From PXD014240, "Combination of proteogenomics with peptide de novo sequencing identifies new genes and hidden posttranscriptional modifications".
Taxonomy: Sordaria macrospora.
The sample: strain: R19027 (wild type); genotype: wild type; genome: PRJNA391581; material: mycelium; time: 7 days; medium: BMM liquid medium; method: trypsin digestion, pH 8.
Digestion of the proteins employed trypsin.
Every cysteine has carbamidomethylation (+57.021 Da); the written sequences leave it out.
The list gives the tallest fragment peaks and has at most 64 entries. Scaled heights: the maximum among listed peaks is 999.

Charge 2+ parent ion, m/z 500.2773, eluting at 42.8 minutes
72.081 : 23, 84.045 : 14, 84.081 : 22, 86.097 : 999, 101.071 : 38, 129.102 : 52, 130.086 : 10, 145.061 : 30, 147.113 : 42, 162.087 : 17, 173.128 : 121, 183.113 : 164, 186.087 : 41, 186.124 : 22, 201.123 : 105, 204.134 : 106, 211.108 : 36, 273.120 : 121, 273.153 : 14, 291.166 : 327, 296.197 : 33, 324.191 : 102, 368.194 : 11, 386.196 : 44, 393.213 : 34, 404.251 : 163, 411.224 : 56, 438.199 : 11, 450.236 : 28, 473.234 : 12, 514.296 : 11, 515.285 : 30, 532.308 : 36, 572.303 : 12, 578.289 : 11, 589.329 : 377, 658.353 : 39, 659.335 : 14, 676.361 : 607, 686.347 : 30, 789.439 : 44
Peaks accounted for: 147.11 = y1+ | 204.13 = y2+ | 291.17 = y3+ | 404.25 = y4+ | 532.31 = y5+ | 589.33 = y6+ | 676.36 = y7+ | 789.44 = y8+ | 211.11 = b2+ | 324.19 = b3+ | 411.22 = b4+ | 129.10 = y1-H2O+ | 130.09 = y1-NH3+ | 186.12 = y2-H2O+ | 273.15 = y3-H2O+ | 514.30 = y5-H2O+ | 515.29 = y5-NH3+ | 572.30 = y6-NH3+ | 658.35 = y7-H2O+ | 659.34 = y7-NH3+ | 393.21 = b4-H2O+ | 450.24 = b5-H2O+ | 578.29 = b6-H2O+ | 84.05 = a1+ | 183.11 = a2+ | 296.20 = a3+ | 145.06 = int SG | 173.13 = int LS-CO | 186.09 = int GQ | 201.12 = int LS | 273.12 = int SGQ | 72.08 = immonium V | 84.08 = immonium K-NH3 | 86.10 = immonium L/I | 101.07 = immonium Q
Possible identities:
1. (pyro)-QVLSGQISGK, probability 99%
Molecular formula: C43H74N12O15
Calculated mass: 998.5397 Da
Precursor mass error: +0.4 ppm
Backbone bonds with an ion: 8 of 9
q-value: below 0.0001
Observed mass: 998.540 Da